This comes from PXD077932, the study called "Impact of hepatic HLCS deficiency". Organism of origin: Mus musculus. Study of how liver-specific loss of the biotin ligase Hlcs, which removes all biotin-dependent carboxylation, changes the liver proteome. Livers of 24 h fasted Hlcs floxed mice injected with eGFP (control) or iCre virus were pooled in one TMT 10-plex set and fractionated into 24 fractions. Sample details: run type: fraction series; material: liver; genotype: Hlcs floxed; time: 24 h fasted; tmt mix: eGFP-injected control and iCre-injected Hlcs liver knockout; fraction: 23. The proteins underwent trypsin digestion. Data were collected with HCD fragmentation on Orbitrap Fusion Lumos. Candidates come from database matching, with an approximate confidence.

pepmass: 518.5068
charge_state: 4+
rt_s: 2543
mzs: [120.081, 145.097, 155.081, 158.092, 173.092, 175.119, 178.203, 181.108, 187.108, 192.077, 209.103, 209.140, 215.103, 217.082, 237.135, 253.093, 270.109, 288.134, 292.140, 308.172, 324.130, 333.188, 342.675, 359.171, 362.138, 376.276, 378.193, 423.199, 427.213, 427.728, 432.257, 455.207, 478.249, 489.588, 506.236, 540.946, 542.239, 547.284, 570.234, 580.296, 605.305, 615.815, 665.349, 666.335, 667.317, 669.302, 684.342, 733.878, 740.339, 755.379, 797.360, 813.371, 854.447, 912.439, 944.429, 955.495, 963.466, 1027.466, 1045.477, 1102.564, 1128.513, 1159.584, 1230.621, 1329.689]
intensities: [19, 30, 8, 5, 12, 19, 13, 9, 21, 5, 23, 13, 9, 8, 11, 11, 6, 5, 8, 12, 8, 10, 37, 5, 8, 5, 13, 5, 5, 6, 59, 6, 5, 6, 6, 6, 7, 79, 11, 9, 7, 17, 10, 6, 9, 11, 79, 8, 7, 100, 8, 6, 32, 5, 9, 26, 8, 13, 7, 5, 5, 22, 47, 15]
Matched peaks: {"120.081": "immonium F", "145.097": "a2", "155.081": "b2-H2O", "158.092": "y1-NH3", "173.092": "b2", "175.119": "y1", "181.108": "internal AH-CO", "187.108": "internal VS", "209.103": "internal AH", "209.140": "internal HV-CO", "215.103": "internal DV", "217.082": "internal TD", "237.135": "internal HV", "253.093": "internal HD", "270.109": "b3-H2O", "308.172": "internal AHV", "324.130": "internal AHD", "333.188": "y3", "342.675": "y6^2+", "362.138": "internal DVM(ox)", "378.193": "y7^2+", "423.199": "internal VAHD", "427.728": "y8^2+", "432.257": "y4", "455.207": "internal VM(ox)AH", "478.249": "y9^2+", "489.588": "y14^3+", "547.284": "y5", "580.296": "y11^2+", "615.815": "y12^2+", "665.349": "y13^2+", "666.335": "y6-H2O", "684.342": "y6", "733.878": "y14^2+", "755.379": "y7", "854.447": "y8", "955.495": "y9", "1102.564": "y10", "1159.584": "y11", "1230.621": "y12", "1329.689": "y13"}
Best match: ATDVM(ox)AHVAGFTVAHDVSAR
ID confidence: very strong
Chemical formula: C88H139N27O29S
Mass error: +1.4 ppm
Matched intensity: 83%
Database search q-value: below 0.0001
Protein match: Oxaloacetate tautomerase Fahd2a, mitochondrial (Fahd2a, Q3TC72)
Protein positions: 175-194
Protein's organism: Mus musculus
Measured neutral mass: 2069.998 Da